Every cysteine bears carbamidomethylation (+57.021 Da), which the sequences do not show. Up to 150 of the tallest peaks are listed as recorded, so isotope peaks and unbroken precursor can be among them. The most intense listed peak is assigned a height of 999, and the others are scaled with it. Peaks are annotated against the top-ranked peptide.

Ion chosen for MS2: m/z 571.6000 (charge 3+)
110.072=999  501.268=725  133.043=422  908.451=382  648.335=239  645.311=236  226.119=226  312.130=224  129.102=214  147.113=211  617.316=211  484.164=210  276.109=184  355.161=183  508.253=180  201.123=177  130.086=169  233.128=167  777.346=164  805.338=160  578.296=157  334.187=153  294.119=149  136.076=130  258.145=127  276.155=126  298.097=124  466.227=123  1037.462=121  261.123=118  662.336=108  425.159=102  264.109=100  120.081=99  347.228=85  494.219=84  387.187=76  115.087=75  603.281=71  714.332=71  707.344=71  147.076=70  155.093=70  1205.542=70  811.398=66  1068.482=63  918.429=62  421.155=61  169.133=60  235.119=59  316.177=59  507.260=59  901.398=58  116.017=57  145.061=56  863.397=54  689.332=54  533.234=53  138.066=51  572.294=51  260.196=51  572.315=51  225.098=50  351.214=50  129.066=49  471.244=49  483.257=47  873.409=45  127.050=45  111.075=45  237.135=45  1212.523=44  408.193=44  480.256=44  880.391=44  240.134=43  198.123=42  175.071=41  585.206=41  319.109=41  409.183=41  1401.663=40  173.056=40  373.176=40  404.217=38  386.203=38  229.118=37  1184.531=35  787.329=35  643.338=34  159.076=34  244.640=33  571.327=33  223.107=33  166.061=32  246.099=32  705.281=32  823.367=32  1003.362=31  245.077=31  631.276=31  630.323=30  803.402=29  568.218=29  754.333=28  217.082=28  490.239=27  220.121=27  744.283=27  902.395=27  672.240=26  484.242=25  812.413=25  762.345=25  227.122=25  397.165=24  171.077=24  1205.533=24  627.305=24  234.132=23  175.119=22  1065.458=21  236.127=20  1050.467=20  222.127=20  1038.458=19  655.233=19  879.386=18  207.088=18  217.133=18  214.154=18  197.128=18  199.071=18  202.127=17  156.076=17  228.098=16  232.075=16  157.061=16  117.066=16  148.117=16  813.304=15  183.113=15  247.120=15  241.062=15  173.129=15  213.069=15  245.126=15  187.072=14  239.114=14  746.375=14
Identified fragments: 147.113 = y1, 276.155 = y2, 404.217 = y3, 501.268 = y4, 648.335 = y5, 811.398 = y6, 908.451 = y7, 1068.482 = y8, 1205.542 = y9, 1401.663 = y11, 175.071 = b2, 312.130 = b3, 409.183 = b4, 508.253 = b5, 645.311 = b6, 805.338 = b7, 1065.458 = b9, 533.234 = b9(2+), 1212.523 = b10, 129.102 = y1-H2O, 130.086 = y1-NH3, 258.145 = y2-H2O, 386.203 = y3-H2O, 387.187 = y3-NH3, 483.257 = y4-H2O, 484.242 = y4-NH3, 630.323 = y5-H2O, 1050.467 = y8-H2O, 157.061 = b2-H2O, 294.119 = b3-H2O, 490.239 = b5-H2O, 627.305 = b6-H2O, 787.329 = b7-H2O, 147.076 = a2, 480.256 = a5, 617.316 = a6, 777.346 = a7, 1037.462 = a9, 1184.531 = a10, 169.133 = internal PV-CO, 197.128 = internal PV, 198.123 = internal PQ-CO, 207.088 = internal SH-H2O, 225.098 = internal SH, 226.119 = internal PQ, 233.128 = internal PY-CO, 235.119 = internal HP, 237.135 = internal VH, 261.123 = internal PY, 298.097 = internal HC, 334.187 = internal HPV, 355.161 = internal PQE, 397.165 = internal VHC, 408.193 = internal PYF, 421.155 = internal CPY, 471.244 = internal HPVH, 494.219 = internal PVHC, 568.218 = internal CPYF, 754.333 = internal PVHCPY, 762.345 = internal PYFPQE, 110.072 = immonium H, 120.081 = immonium F, 133.043 = immonium C(cam), 136.076 = immonium Y, 111.075 = immonium H iso1, 148.117 = y1 iso1, 227.122 = internal PQ iso1, 234.132 = internal PY-CO iso1, 1038.458 = a9 iso1
Call: SSHPVHCPYFPQEK - 99%
Elemental formula: C77H109N21O22S; Theoretical neutral mass: 1711.7777 Da; Matched intensity: 68%; Bond coverage: 12 of 13; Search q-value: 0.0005; From protein: Translocation protein SEC63 homolog (LOC118281641, A0A9R0ESW4); Position in protein: 642-655; Residues whose order the peaks leave open: none

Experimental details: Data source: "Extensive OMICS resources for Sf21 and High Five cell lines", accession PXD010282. Species listed for the study: Spodoptera frugiperda and Trichoplusia ni. Conditions of this sample: strain: Sf21; material: cells; extract: tryptic peptides, high pH reversed-phase prefractionated; method: MaxQuant Andromeda peak list, HCD FTMS. Protease used: trypsin. The peak lists were processed by MaxQuant, which moves fragments of known charge to their 1+ m/z.